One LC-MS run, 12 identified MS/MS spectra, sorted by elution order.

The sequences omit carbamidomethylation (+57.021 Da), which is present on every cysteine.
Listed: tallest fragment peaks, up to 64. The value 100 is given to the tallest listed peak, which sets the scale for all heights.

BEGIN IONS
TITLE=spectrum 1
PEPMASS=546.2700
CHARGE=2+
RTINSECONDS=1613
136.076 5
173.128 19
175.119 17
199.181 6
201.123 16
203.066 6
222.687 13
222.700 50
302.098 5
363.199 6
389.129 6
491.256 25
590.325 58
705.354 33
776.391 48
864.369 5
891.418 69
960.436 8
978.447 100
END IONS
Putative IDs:
1. ISDADVQTSR [99%]
Calculated monoisotopic mass: 1090.5255 Da
Observed mass: 1090.525 Da
Ions assigned: 173.128 -> a2; 175.119 -> y1; 201.123 -> b2; 203.066 -> int SD; 302.098 -> int DAD; 363.199 -> y3; 389.129 -> int SDAD; 491.256 -> y4; 590.325 -> y5; 705.354 -> y6; 776.391 -> y7; 891.418 -> y8; 960.436 -> y9-H2O; 978.447 -> y9

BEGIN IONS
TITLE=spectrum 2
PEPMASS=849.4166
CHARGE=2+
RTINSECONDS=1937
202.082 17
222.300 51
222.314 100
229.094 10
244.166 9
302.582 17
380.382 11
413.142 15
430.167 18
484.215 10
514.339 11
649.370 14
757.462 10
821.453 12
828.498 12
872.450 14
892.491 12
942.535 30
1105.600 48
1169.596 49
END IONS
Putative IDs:
1. SNNNVYNATAAGM[Oxidation]VKK [90%]
Calculated monoisotopic mass: 1696.8203 Da
Observed mass: 1696.819 Da
Ions assigned: 202.082 -> b2; 413.142 -> b4-NH3; 430.167 -> b4; 649.370 -> y6; 821.453 -> y8; 828.498 -> y9-CH4SO; 892.491 -> y9; 942.535 -> y10-CH4SO; 1105.600 -> y11-CH4SO; 1169.596 -> y11

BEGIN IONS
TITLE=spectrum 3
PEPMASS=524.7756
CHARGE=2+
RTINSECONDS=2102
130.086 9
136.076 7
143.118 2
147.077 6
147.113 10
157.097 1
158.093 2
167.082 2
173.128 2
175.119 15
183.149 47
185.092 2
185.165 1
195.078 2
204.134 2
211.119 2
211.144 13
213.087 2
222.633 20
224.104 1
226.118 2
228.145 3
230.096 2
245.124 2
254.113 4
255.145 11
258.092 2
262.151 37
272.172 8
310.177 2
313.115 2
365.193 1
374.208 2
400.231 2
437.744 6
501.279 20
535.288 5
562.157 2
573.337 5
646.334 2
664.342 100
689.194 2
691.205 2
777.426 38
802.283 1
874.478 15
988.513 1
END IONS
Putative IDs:
1. SSPIYTQPR [99%]
Calculated monoisotopic mass: 1047.5349 Da
Observed mass: 1047.537 Da
Ions assigned: 136.076 -> Y immonium; 147.077 -> a2; 157.097 -> int SP-CO; 158.093 -> y1-NH3; 167.082 -> int SP-H2O; 175.119 -> y1; 183.149 -> int PI-CO; 185.092 -> int SP; 211.144 -> int PI; 226.118 -> int QP; 254.113 -> b3-H2O; 255.145 -> y2-NH3; 272.172 -> y2; 374.208 -> int PIY; 400.231 -> y3; 437.744 -> y7²⁺; 501.279 -> y4; 646.334 -> y5-H2O; 664.342 -> y5; 777.426 -> y6; 874.478 -> y7

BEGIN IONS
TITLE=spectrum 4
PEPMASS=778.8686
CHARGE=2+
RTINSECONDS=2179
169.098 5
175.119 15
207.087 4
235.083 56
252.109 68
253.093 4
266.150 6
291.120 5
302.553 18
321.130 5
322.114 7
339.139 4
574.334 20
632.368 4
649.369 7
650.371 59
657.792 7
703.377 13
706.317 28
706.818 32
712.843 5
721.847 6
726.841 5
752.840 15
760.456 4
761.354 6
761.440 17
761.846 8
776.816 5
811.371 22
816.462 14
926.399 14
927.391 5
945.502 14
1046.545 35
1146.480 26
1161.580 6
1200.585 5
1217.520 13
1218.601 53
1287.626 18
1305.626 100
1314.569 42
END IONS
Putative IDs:
1. NHSGDTEIESAQLR [99%]
Calculated monoisotopic mass: 1555.7227 Da
Observed mass: 1555.723 Da
Ions assigned: 175.119 -> y1; 235.083 -> b2-NH3; 252.109 -> b2; 321.130 -> b3-H2O; 322.114 -> b3-NH3; 339.139 -> b3; 574.334 -> y5; 703.377 -> y6; 712.843 -> y13-H2O²⁺; 721.847 -> y13²⁺; 816.462 -> y7; 945.502 -> y8; 1046.545 -> y9; 1161.580 -> y10; 1200.585 -> y11-H2O; 1218.601 -> y11; 1287.626 -> y12-H2O; 1305.626 -> y12

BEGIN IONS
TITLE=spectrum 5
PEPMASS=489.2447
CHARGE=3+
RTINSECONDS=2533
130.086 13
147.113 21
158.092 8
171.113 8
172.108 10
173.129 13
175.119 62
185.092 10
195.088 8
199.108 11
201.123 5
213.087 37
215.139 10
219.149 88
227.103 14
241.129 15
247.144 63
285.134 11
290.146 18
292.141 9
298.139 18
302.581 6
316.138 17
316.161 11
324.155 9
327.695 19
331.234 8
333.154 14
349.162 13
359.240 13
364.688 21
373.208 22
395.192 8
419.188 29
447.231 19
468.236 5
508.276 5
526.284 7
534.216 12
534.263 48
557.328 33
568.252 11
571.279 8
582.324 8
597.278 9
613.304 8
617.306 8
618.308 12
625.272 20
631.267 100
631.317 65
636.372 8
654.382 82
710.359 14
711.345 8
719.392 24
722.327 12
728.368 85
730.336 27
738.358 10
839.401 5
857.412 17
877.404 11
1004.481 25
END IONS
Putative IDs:
1. IGPGHFEPPSGSQR [99%]
Calculated monoisotopic mass: 1464.7110 Da
Observed mass: 1464.712 Da
Ions assigned: 158.092 -> y1-NH3; 171.113 -> b2; 175.119 -> y1; 292.141 -> int PGH; 316.161 -> y6²⁺; 324.155 -> int EPP; 349.162 -> int GPGH; 364.688 -> y7²⁺; 447.231 -> y4; 534.263 -> y5; 568.252 -> int PGHFE; 613.304 -> y6-H2O; 631.317 -> y6; 710.359 -> y7-H2O; 711.345 -> y7-NH3; 728.368 -> y7; 738.358 -> b7; 839.401 -> y8-H2O; 857.412 -> y8; 1004.481 -> y9

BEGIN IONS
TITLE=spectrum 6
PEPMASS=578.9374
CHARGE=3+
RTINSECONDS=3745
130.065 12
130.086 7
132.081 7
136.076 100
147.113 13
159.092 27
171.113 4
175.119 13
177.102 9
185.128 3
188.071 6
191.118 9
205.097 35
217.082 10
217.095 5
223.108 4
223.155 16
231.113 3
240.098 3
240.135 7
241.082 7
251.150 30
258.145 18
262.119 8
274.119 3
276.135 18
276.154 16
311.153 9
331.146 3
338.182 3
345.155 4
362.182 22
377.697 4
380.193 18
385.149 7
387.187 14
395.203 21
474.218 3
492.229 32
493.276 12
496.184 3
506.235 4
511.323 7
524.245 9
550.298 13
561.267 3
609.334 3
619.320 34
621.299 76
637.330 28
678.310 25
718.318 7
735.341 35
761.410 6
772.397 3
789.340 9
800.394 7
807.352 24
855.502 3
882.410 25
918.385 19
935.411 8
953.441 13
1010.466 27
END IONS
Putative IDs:
1. HLEIGSYQEWSEEK [99%]
Calculated monoisotopic mass: 1733.7897 Da
Observed mass: 1733.790 Da
Ions assigned: 130.086 -> y1-NH3; 136.076 -> Y immonium; 147.113 -> y1; 159.092 -> W immonium; 171.113 -> int IG; 217.082 -> int SE; 223.155 -> a2; 251.150 -> b2; 258.145 -> y2-H2O; 274.119 -> int WS; 276.154 -> y2; 331.146 -> y5-NH3²⁺; 362.182 -> b3-H2O; 380.193 -> b3; 387.187 -> y3-H2O; 474.218 -> y4-H2O; 492.229 -> y4; 493.276 -> b4; 550.298 -> b5; 609.334 -> a6; 619.320 -> b6-H2O; 637.330 -> b6; 678.310 -> y5; 772.397 -> a7; 789.340 -> y6-H2O; 800.394 -> b7; 807.352 -> y6; 918.385 -> y7-NH3; 935.411 -> y7

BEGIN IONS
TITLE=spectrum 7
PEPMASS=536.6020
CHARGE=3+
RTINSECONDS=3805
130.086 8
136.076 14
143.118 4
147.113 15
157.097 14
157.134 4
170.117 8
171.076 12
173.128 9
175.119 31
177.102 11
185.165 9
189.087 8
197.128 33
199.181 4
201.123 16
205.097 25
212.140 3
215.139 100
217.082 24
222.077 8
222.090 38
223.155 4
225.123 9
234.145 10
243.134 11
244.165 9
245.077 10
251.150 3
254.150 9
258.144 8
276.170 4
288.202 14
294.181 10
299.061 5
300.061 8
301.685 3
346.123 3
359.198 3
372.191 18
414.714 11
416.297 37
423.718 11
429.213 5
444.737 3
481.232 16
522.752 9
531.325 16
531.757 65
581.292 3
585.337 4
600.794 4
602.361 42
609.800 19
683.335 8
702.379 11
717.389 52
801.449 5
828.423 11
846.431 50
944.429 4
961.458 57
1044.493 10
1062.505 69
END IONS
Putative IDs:
1. EIFGVTDEDADKLR [99%]
Calculated monoisotopic mass: 1606.7839 Da
Observed mass: 1606.784 Da
Ions assigned: 157.097 -> int GV; 173.128 -> int VT-CO; 175.119 -> y1; 177.102 -> int FG-CO; 189.087 -> int TD-CO; 201.123 -> int VT; 205.097 -> int FG; 215.139 -> a2; 217.082 -> int TD; 225.123 -> b2-H2O; 243.134 -> b2; 245.077 -> int DE; 258.144 -> int GVT; 288.202 -> y2; 301.685 -> y5²⁺; 346.123 -> int TDE; 359.198 -> y6²⁺; 372.191 -> b3-H2O; 414.714 -> y7-H2O²⁺; 416.297 -> y3; 423.718 -> y7²⁺; 429.213 -> b4-H2O; 481.232 -> y8²⁺; 522.752 -> y9-H2O²⁺; 531.325 -> y4; 531.757 -> y9²⁺; 581.292 -> y10²⁺; 585.337 -> y5-NH3; 600.794 -> y11-H2O²⁺; 602.361 -> y5; 609.800 -> y11²⁺; 683.335 -> y12²⁺; 717.389 -> y6; 828.423 -> y7-H2O; 846.431 -> y7; 944.429 -> y8-NH3; 961.458 -> y8; 1044.493 -> y9-H2O; 1062.505 -> y9

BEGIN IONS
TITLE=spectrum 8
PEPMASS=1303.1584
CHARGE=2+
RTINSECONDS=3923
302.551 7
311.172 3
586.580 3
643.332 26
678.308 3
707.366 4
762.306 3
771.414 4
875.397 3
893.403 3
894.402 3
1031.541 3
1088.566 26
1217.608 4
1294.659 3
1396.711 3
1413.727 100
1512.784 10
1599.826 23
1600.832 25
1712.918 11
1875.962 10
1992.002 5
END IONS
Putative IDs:
1. LSQSQADYISVPVEGPYKPAHYR [90%]
Calculated monoisotopic mass: 2604.2973 Da
Observed mass: 2604.302 Da
Ions assigned: 311.172 -> b3-H2O; 643.332 -> y5; 707.366 -> y12²⁺; 771.414 -> y6; 875.397 -> b8-H2O; 893.403 -> b8; 894.402 -> b8 M+1; 1031.541 -> y8; 1088.566 -> y9; 1217.608 -> y10; 1294.659 -> p-NH3²⁺; 1396.711 -> y12-NH3; 1413.727 -> y12; 1512.784 -> y13; 1599.826 -> y14; 1600.832 -> y14 M+1; 1712.918 -> y15; 1875.962 -> y16

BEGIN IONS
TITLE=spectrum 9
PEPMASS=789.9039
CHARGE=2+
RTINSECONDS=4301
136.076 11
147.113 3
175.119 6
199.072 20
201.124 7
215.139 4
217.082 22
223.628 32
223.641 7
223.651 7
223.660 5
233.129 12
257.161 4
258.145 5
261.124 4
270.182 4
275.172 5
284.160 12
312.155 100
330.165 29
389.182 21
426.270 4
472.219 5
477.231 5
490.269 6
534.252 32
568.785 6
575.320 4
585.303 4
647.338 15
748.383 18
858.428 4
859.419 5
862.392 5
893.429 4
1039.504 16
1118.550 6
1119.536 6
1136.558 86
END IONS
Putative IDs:
1. DTLLPYQTLGSDQK [99%]
Calculated monoisotopic mass: 1577.7937 Da
Observed mass: 1577.793 Da
Ions assigned: 136.076 -> Y immonium; 147.113 -> y1; 199.072 -> b2-H2O; 215.139 -> int TL; 217.082 -> b2; 233.129 -> int PY-CO; 257.161 -> y2-H2O; 258.145 -> y2-NH3; 261.124 -> int PY; 275.172 -> y2; 312.155 -> b3-H2O; 330.165 -> b3; 389.182 -> int PYQ; 477.231 -> y4; 534.252 -> y5; 568.785 -> y10²⁺; 647.338 -> y6; 748.383 -> y7; 858.428 -> y8-H2O; 859.419 -> y8-NH3; 1039.504 -> y9; 1118.550 -> y10-H2O; 1119.536 -> y10-NH3; 1136.558 -> y10

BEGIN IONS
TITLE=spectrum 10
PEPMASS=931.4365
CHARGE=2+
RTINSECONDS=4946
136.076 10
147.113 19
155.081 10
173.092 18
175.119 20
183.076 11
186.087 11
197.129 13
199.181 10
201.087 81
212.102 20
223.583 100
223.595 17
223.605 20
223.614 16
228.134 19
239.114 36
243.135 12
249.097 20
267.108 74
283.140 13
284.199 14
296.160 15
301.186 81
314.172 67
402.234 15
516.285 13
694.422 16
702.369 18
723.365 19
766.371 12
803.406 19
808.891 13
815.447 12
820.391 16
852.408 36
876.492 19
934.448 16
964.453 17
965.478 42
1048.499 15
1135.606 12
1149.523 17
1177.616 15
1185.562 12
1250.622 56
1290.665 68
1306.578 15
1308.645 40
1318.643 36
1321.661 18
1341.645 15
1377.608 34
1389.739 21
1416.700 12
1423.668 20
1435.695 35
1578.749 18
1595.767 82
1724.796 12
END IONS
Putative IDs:
1. HETADMNTFLWGVANR [99%]
Calculated monoisotopic mass: 1860.8577 Da
Observed mass: 1860.858 Da
Ions assigned: 175.119 -> y1; 228.134 -> int GVA; 239.114 -> a2; 249.097 -> b2-H2O; 267.108 -> b2; 516.285 -> y5; 702.369 -> y6; 815.447 -> y7; 1177.616 -> y10; 1308.645 -> y11; 1423.668 -> y12; 1578.749 -> y14-NH3; 1595.767 -> y14; 1724.796 -> y15

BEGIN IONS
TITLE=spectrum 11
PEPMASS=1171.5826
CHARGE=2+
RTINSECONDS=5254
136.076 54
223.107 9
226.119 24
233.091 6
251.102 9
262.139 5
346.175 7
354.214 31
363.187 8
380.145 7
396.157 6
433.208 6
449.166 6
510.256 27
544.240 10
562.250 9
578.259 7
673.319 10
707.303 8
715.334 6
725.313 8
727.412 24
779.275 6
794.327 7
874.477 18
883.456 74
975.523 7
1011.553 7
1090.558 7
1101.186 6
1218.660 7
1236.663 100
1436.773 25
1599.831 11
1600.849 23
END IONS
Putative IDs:
1. YSYESLYSLPQKPLYFTDK [99%]
Calculated monoisotopic mass: 2341.1518 Da
Observed mass: 2341.151 Da
Ions assigned: 136.076 -> Y immonium; 223.107 -> a2; 226.119 -> int PQ; 233.091 -> b2-H2O; 251.102 -> b2; 262.139 -> y2; 354.214 -> int PQK; 363.187 -> y3; 380.145 -> int SYE; 396.157 -> b3-H2O; 510.256 -> y4; 673.319 -> y5; 725.313 -> b6-H2O; 727.412 -> int PQKPLY; 883.456 -> y7; 1011.553 -> y8; 1218.660 -> y10-H2O; 1236.663 -> y10; 1436.773 -> y12; 1599.831 -> y13

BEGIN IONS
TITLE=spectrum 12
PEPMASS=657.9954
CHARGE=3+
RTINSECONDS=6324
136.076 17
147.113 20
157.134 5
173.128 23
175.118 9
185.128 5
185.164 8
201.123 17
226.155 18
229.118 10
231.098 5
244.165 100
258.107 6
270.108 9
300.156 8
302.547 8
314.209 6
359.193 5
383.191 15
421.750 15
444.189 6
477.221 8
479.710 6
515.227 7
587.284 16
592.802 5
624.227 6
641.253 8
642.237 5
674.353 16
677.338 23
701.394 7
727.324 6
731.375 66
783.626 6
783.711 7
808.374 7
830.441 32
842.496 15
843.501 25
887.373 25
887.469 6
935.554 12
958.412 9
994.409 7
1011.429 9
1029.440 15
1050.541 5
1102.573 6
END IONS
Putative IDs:
1. TENQDAIDAAIVGMLADPK [99%]
Calculated monoisotopic mass: 1970.9619 Da
Observed mass: 1970.964 Da
Ions assigned: 147.113 -> y1; 157.134 -> int AI-CO; 185.128 -> int AI; 201.123 -> int ID-CO; 226.155 -> y2-H2O; 229.118 -> int ID; 231.098 -> b2; 244.165 -> y2; 258.107 -> int DAA; 300.156 -> int DAI; 359.193 -> y3; 641.253 -> b6-H2O; 642.237 -> b6-NH3; 674.353 -> y6; 731.375 -> y7; 830.441 -> y8; 887.373 -> b8; 958.412 -> b9; 1011.429 -> b10-H2O; 1029.440 -> b10

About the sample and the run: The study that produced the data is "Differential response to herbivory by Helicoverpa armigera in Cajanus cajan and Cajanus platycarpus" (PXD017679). In terms of species, the sample is from Cajanus cajan. Conditions of this sample: material: leaf. The protease here was trypsin. Instrument used: Q Exactive HF.